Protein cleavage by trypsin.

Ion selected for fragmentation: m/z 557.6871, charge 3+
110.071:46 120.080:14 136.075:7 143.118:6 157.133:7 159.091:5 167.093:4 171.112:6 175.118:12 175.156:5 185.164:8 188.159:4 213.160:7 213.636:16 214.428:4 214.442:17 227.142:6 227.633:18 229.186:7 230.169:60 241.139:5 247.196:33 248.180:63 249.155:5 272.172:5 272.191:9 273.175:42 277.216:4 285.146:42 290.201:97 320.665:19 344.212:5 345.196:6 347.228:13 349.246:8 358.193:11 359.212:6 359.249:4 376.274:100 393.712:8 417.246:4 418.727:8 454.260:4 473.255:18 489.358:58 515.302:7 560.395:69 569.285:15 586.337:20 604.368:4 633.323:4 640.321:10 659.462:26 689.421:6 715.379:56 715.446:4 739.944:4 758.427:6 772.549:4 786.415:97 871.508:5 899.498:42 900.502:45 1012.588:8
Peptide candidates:
* [+229.1629]-ENLEALLVALK[+229.1629] (99%)
Mods: a TMT 6/10/11-plex tag on the N-terminus and a TMT 6/10/11-plex tag on K11 | Chemical formula: C71[13C]8H137N15[15N]2O21 | Error: +0.6 ppm | Backbone bonds with an ion: 10 of 10 | Residues whose order the peaks leave open: none
Peak annotations:
143.12,int. VA-CO
171.11,int. VA
185.16,int. LV-CO
213.16,int. LV
230.17,intact tag
359.21,b1+
359.25,y1-NH3+
376.27,y1+
473.26,b2+
489.36,y2+
560.40,y3+
586.34,b3+
659.46,y4+
715.38,b4+
772.55,y5+
786.42,b5+
871.51,a6+
899.50,b6+
900.50,b6+ isotope
1012.59,b7+